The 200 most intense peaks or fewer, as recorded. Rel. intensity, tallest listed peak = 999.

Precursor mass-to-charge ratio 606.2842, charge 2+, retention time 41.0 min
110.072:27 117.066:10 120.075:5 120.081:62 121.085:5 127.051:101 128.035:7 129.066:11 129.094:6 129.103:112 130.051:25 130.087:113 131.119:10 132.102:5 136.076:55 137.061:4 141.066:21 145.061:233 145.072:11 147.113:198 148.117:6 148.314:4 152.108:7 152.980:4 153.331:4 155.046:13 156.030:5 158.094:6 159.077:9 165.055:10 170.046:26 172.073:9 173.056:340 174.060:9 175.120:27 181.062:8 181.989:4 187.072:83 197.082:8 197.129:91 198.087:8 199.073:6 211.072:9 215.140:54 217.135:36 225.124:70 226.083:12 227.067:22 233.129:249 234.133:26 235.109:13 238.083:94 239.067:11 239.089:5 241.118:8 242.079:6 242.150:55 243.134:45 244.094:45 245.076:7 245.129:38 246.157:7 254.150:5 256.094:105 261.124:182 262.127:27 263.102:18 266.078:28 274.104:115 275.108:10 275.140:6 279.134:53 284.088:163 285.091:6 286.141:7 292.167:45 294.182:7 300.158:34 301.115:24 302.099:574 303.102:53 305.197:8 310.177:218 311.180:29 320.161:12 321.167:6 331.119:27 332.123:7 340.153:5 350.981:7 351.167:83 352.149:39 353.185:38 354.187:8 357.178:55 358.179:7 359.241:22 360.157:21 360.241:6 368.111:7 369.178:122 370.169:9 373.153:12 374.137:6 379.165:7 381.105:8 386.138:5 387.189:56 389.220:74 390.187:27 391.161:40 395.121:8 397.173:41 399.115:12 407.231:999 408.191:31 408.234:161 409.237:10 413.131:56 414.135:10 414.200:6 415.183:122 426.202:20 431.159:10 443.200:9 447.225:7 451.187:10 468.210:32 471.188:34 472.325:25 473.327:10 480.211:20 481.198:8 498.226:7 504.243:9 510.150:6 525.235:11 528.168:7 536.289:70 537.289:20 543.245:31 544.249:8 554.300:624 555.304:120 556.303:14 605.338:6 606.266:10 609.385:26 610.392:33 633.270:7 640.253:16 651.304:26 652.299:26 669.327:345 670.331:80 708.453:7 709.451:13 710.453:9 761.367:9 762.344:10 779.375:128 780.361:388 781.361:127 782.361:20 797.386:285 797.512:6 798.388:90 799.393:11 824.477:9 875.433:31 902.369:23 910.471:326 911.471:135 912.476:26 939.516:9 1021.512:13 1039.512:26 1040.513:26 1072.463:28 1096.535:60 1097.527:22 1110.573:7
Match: N(deam)GELQDFPYK - 99%
Modified residues: deamidation on N1
Formula: C55H78N12O19
Calculated monoisotopic mass: 1210.5506 Da
Source protein: Protein-arginine deiminase type-3 (PADI3, Q9ULW8)
Location: 373-382
Neutral mass: 1210.554 Da
Interpreted peaks: y1 at 147.113, y2 at 310.177, y3 at 407.231, y4 at 554.300, y5 at 669.327, y6 at 797.386, y7 at 910.471, y8 at 1039.512, y9 at 1096.535, b2 at 173.056, b3 at 302.099, b4 at 415.183, b5 at 543.245, y1-H2O at 129.103, y1-NH3 at 130.087, y2-H2O at 292.167, y3-H2O at 389.220, y4-H2O at 536.289, y5-NH3 at 652.299, y6-H2O at 779.375, y6-NH3 at 780.361, y6-H2O++ at 390.187, y7-NH3++ at 447.225, y8-H2O at 1021.512, b2-H2O at 155.046, b2-NH3 at 156.030, b3-H2O at 284.088, b4-H2O at 397.173, b5-H2O at 525.235, a2 at 145.061, a3 at 274.104, a4 at 387.189, int GE-CO at 159.077, int GE at 187.072, int EL-CO at 215.140, int FP-CO at 217.135, int EL-H2O at 225.124, int PY-CO at 233.129, int DF-CO at 235.109, int LQ at 242.150, int EL at 243.134, int QD at 244.094, int FP at 245.129, int PY at 261.124, int DF at 263.102, int GEL at 300.158, int LQD at 357.178, int DFP at 360.157, int QDF at 391.161, int FPY at 408.191, immonium F at 120.081, immonium Y at 136.076, immonium F isotope at 121.085, y1 isotope at 148.117, b2 isotope at 174.060, int PY-CO isotope at 234.133, int PY isotope at 262.127, a3 isotope at 275.108, b3-H2O isotope at 285.091, b3 isotope at 303.102, y2 isotope at 311.180, int LQD isotope at 358.179, y3 isotope at 408.234, y3 2nd isotope at 409.237, y4-H2O isotope at 537.289, b5 isotope at 544.249, y4 isotope at 555.304, y4 2nd isotope at 556.303, y5 isotope at 670.331, y6-NH3 isotope at 781.361, y6-NH3 2nd isotope at 782.361, y6 isotope at 798.388, y6 2nd isotope at 799.393, y7 isotope at 911.471, y7 2nd isotope at 912.476, y8 isotope at 1040.513

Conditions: Taxonomy: Homo sapiens. Cleavage enzyme: trypsin. MS2 fragmentation method: HCD.